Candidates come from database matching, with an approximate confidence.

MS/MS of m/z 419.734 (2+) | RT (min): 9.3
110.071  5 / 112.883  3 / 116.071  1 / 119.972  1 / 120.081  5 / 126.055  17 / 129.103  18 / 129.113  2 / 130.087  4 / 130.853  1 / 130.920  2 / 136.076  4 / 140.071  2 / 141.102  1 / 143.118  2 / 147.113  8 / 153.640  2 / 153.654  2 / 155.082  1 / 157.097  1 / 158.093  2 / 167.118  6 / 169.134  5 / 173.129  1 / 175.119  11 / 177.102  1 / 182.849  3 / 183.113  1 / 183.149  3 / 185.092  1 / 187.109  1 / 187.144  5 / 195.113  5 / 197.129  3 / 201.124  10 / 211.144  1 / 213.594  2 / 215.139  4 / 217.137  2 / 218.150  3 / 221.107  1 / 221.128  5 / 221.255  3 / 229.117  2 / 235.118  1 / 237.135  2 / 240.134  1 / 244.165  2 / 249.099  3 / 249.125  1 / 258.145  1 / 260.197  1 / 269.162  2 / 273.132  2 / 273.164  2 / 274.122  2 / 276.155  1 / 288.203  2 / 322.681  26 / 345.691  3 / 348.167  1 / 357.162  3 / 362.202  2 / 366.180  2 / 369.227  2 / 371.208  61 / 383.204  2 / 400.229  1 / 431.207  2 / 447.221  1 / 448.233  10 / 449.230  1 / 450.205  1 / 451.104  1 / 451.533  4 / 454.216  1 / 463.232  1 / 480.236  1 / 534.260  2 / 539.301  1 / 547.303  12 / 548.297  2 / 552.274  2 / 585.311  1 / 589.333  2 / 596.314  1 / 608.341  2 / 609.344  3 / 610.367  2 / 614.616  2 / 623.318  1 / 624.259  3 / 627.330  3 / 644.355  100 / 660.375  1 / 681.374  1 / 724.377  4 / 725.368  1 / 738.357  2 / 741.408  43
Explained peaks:
m/z 175.119: y1 +R
m/z 288.203: y2 +L
m/z 448.233: y3 +C[Carbamidomethyl]
m/z 547.303: y4 +V
m/z 644.355: y5 +P
m/z 322.681: y5^2
m/z 741.408: y6 +P
m/z 371.208: y6^2
m/z 195.113: b2 +PP
m/z 158.093: y1-17
m/z 431.207: y3-17
m/z 627.330: y5-17
m/z 724.377: y6-17
m/z 177.102: b2-18
m/z 167.118: a2
m/z 169.134: PV-28 internal
m/z 197.129: PV internal
m/z 274.122: C[Carbamidomethyl]L internal
m/z 357.162: PVC[Carbamidomethyl] internal
m/z 129.113: imm. R
Peptide: PPPVC[Carbamidomethyl]LR
Reliability: secure
Other possibilities: n/a
Mods: carbamidomethylation on C5 | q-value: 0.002 | Protein's organism: Saccharomyces cerevisiae | Measured neutral mass: 837.453 Da | Stretches of unproven order: none

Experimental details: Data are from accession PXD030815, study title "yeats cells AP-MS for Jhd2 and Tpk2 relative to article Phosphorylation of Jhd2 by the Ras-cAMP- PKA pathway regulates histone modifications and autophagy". Organism(s): Saccharomyces cerevisiae. Recorded for this sample: material: affinity-purified protein complexes from cell lysate; medium: YPD rich medium; time: grown to OD600 1.0; extract: anti-FLAG or IgG bead affinity purification, on-bead trypsin digest. Digestion: trypsin. Fragmentation: HCD; instrument: Q Exactive HF.